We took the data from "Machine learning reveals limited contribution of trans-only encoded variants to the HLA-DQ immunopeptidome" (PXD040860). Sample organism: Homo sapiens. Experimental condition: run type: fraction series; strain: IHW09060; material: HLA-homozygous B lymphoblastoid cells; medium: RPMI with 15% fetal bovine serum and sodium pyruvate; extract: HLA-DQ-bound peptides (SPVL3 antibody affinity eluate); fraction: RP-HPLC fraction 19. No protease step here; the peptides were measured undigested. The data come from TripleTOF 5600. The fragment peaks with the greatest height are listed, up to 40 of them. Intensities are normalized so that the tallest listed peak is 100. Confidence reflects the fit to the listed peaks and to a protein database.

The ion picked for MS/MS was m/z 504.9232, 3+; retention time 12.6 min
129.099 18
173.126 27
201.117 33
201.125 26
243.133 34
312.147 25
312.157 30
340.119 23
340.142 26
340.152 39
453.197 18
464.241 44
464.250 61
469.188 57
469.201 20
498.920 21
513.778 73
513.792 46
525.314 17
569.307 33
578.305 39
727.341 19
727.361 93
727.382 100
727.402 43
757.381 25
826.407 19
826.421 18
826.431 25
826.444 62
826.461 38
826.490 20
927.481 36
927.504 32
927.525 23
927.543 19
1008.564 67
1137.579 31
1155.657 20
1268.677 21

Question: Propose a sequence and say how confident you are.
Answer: EDLEVTVSDHIQK (prob. 99%)

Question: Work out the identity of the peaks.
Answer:
129.099 → y(1)-H2O
173.126 → int. VT-CO
201.125 → int. VT
243.133 → int. LE
312.157 → y(5)-NH3 2+
340.152 → b(3)-H2O
464.250 → y(8) 2+
469.188 → b(4)-H2O
498.920 → precursor-H2O 3+
513.778 → y(9) 2+
525.314 → y(4)
569.307 → y(10)-H2O 2+
578.305 → y(10) 2+
727.382 → y(6)
826.444 → y(7)
927.481 → y(8)
1008.564 → y(9)-H2O
1137.579 → y(10)-H2O
1268.677 → y(11)

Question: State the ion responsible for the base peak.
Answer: At m/z 727.382 the ion is y(6), which denotes the last 6 residues (SDHIQK), charge 1+.

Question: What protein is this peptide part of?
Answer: Coatomer subunit gamma-2 (COPG2, Q9UBF2), residues 751 to 763.

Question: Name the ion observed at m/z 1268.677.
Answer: m/z 1268.677 is labelled y(11), which refers to the last 11 residues (LEVTVSDHIQK), charge 1+.